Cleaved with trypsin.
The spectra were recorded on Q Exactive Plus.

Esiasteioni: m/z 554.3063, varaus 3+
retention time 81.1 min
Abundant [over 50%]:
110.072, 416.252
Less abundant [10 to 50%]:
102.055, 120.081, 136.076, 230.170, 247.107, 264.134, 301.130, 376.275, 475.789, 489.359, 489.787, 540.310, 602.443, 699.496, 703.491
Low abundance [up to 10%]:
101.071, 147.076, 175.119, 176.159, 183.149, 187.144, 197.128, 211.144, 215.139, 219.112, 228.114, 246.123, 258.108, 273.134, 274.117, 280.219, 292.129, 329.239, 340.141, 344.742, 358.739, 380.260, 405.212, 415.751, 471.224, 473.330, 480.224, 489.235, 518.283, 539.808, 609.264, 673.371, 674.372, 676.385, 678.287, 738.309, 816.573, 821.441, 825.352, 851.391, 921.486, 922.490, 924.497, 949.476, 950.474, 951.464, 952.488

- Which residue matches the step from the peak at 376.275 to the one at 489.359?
  The step is 113.084; leucine or isoleucine (L/I) has residue mass 113.084 and matches it.

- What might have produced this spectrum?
  HYTEFFHPILK(+229.16) (confidence 0.99)

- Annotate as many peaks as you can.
  102.055: imm(E)
110.072: imm(H)
120.081: imm(F)
136.076: imm(Y)
230.170: tag ion
273.134: a2
301.130: b2
376.275: y1
489.359: y2
602.443: y3
678.287: b5
699.496: y4
825.352: b6